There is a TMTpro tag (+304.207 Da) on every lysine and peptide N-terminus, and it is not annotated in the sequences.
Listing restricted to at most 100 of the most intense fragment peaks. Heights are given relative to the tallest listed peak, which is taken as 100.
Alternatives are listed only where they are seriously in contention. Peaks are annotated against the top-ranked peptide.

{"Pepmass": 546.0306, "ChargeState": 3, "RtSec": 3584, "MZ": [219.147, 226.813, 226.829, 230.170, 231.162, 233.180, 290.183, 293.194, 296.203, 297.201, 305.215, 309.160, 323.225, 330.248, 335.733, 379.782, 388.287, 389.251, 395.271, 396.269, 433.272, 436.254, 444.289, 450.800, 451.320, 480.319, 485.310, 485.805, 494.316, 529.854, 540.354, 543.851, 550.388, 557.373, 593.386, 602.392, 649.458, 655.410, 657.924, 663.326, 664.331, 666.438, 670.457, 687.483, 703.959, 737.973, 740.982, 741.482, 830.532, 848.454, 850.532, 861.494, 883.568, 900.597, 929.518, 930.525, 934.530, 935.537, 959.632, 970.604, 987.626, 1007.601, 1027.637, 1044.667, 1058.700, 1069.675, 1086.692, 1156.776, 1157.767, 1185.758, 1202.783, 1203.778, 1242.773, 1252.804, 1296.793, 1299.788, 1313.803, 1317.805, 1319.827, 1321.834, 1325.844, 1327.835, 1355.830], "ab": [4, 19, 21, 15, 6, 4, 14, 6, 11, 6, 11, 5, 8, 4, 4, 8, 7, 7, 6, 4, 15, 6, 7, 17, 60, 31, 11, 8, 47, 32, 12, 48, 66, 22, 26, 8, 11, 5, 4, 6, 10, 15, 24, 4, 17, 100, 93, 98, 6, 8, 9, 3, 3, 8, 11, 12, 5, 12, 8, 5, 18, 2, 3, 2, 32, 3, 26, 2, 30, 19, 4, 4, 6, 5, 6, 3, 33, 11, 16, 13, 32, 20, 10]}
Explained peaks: 231.162 [b(1)++], 305.215 [whole tag], 335.733 [b(3)-NH3++], 450.800 [b(5)++], 451.320 [y(1)], 485.310 [b(6)-H2O++], 485.805 [b(6)-NH3++], 494.316 [b(6)++], 540.354 [p-NH3+++], 543.851 [b(7)++], 550.388 [y(2)], 557.373 [b(2)-NH3], 593.386 [b(8)++], 649.458 [y(3)], 670.457 [b(3)-NH3], 687.483 [b(3)], 850.532 [y(5)], 883.568 [b(5)-NH3], 900.597 [b(5)], 959.632 [a(6)], 970.604 [b(6)-NH3], 987.626 [b(6)], 1044.667 [y(7)-H2O], 1058.700 [a(7)], 1069.675 [b(7)-NH3], 1086.692 [b(7)], 1157.767 [y(8)-H2O], 1185.758 [b(8)]
Best match: RILVNSVVK - 99%
Chemical formula: C62[13C]14H136N16[15N]4O18 | Monoisotopic mass: 1635.0693 Da | Precursor error: +0.4 ppm | Explained intensity: 40% | Bonds covered: 7 of 8 | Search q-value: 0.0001 | Source protein: Long-chain-fatty-acid--CoA ligase (fadD, Q6MM42) | Position in protein: 161-169 | Organism: Bdellovibrio bacteriovorus | Precursor neutral mass: 1635.070 Da | Residues whose order the peaks leave open: none

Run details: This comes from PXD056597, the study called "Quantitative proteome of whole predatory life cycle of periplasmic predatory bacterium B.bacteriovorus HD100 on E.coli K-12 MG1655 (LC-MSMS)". Source organism: Bdellovibrio bacteriovorus HD100. The peptides result from digestion with trypsin. Instrument: Orbitrap Fusion Lumos.